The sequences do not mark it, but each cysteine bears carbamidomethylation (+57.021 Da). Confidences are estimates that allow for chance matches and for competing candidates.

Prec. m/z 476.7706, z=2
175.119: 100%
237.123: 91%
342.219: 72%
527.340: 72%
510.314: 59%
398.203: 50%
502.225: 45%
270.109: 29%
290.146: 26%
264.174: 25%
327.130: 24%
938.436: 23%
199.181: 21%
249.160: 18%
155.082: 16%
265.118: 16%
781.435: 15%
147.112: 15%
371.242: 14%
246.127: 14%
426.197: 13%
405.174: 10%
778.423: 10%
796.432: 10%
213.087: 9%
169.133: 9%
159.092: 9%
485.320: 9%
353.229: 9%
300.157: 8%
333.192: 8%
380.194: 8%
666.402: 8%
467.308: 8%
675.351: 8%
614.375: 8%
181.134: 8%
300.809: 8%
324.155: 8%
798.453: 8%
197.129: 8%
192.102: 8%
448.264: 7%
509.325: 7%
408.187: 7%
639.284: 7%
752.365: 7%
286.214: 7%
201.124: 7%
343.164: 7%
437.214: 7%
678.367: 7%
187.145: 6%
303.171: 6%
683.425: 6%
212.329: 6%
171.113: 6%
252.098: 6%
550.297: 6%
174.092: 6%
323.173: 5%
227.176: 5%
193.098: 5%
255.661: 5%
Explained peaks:
175.119,y1
527.340,y4
264.174,y4++
683.425,y6
342.219,y6++
798.453,y7
448.264,y8++
155.082,b2
270.109,b3
327.130,b4
426.197,b5
778.423,b8
510.314,y4-NH3
255.661,y4-NH3++
666.402,y6-NH3
781.435,y7-NH3
252.098,b3-H2O
408.187,b5-H2O
398.203,a5
169.133,internal VP-CO
197.129,internal VP
213.087,internal PD
353.229,internal PVR
Interpretation: GPDGVPVRR
Conf.: near certain, 99%
Other possibilities: -
PTMs: none; Calculated monoisotopic mass: 951.5250 Da; Error: +1.7 ppm; Intensity explained: 53%; Cleavages seen: 6 of 8; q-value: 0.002; Taxon: Rattus norvegicus; Observed mass: 951.527 Da; Stretches of unproven order: P6-R8

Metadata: The biological source of the sample is Rattus norvegicus. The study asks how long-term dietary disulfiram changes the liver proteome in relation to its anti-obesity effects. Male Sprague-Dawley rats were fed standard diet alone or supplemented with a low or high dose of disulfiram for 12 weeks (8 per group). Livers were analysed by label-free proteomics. Recorded for this sample: strain: Sprague-Dawley; material: liver; treatment: none (standard diet alone); dose: 0 mg/kg body weight; medium: standard diet; time: 12 weeks. Digestion protease: trypsin. These are HCD spectra acquired on Q Exactive.